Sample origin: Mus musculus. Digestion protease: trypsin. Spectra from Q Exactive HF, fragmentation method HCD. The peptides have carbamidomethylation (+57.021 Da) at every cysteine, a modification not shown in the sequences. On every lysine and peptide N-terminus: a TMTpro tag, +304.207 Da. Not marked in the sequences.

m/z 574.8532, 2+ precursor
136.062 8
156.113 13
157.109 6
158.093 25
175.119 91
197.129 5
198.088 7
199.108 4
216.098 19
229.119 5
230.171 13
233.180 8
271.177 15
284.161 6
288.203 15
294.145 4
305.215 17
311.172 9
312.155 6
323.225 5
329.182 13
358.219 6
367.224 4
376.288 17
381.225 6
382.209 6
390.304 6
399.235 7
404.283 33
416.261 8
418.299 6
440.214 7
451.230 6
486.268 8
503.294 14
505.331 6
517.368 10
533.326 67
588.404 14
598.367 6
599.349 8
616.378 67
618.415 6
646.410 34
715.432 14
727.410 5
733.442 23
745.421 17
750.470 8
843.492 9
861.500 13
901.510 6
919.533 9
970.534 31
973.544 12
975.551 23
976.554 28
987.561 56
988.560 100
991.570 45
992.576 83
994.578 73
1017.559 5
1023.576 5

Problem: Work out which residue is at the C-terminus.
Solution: R, that is, arginine.

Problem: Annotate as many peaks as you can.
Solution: 157.109 -> y1-H2O; 158.093 -> y1-NH3; 175.119 -> y1; 198.088 -> int SQ-H2O; 216.098 -> int SQ; 271.177 -> y2-NH3; 288.203 -> y2; 305.215 -> cleaved tag; 311.172 -> int LSQ-H2O; 329.182 -> int LSQ; 376.288 -> a1; 399.235 -> y3-NH3; 404.283 -> b1; 416.261 -> y3; 486.268 -> y4-NH3; 503.294 -> y4; 505.331 -> a2; 533.326 -> b2; 598.367 -> y5-H2O; 599.349 -> y5-NH3; 616.378 -> y5; 618.415 -> a3; 646.410 -> b3; 715.432 -> b4-H2O; 727.410 -> y6-H2O; 733.442 -> b4; 745.421 -> y6; 843.492 -> b5-H2O; 861.500 -> b5

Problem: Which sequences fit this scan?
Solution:
1. VELSQLR: confident, 99%

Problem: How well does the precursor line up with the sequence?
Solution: Error +2.9 ppm vs. calculated m/z 574.8516.

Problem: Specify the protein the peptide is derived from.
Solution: Large ribosomal subunit protein uL29 (Rpl35, Q6ZWV7), residues 26 to 32.

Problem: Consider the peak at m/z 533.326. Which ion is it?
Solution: That's b2 at m/z 533.326, in other words the first 2 residues (VE), charge 1+.